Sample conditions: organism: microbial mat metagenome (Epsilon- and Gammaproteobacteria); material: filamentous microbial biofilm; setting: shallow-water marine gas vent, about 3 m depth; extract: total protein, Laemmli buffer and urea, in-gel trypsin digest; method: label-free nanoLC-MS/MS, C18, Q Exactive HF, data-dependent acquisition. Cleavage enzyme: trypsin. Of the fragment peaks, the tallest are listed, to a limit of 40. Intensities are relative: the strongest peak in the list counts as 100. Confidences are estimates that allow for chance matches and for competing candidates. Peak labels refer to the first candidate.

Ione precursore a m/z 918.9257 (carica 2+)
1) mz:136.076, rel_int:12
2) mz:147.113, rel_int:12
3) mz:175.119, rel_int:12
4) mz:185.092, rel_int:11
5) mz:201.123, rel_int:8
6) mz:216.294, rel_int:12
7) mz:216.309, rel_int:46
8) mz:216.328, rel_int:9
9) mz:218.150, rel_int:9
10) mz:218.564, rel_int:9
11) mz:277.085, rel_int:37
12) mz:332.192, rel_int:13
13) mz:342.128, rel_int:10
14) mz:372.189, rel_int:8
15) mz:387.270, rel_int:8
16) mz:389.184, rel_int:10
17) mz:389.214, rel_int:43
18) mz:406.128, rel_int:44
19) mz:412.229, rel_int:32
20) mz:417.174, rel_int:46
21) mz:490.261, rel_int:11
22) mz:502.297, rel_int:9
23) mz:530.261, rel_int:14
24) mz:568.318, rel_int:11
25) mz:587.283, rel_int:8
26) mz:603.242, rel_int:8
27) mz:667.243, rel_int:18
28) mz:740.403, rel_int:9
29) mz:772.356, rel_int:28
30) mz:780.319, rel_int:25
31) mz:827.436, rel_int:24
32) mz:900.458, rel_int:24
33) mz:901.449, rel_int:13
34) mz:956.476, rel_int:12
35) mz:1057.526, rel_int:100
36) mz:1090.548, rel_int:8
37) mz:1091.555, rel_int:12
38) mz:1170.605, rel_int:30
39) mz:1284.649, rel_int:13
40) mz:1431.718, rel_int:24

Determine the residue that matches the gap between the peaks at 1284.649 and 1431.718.
The separation is 147.069, consistent with phenylalanine (F) at residue mass 147.068.

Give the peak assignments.
y1 +K at 147.113; y2 +A at 218.150; y4 +HG at 412.229; y6 +GV at 568.318; y8 +TA at 740.403; y9 +S at 827.436; y10 +E at 956.476; y11 +T at 1057.526; y12 +I at 1170.605; y13 +N at 1284.649; y14 +F at 1431.718; b2 +M[Oxidation]E at 277.085; b3 +E at 406.128; b5 +FN at 667.243; b6 +I at 780.319; y2-17 at 201.123; b3-64 at 342.128; b5-64 at 603.242

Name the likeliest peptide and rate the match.
M[Oxidation]EEFNITESTAGVHGAK (confidence 99%)

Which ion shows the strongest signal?
m/z 1057.526 is labelled y11, which refers to the last 11 residues (TESTAGVHGAK), charge 1+.

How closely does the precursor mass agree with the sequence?
A theoretical m/z of 918.9253 puts the error at +0.5 ppm.

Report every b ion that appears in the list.
b2, b3, b5 and b6.

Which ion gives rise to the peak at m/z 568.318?
m/z 568.318 is labelled y6, which refers to the last 6 residues (GVHGAK), charge 1+.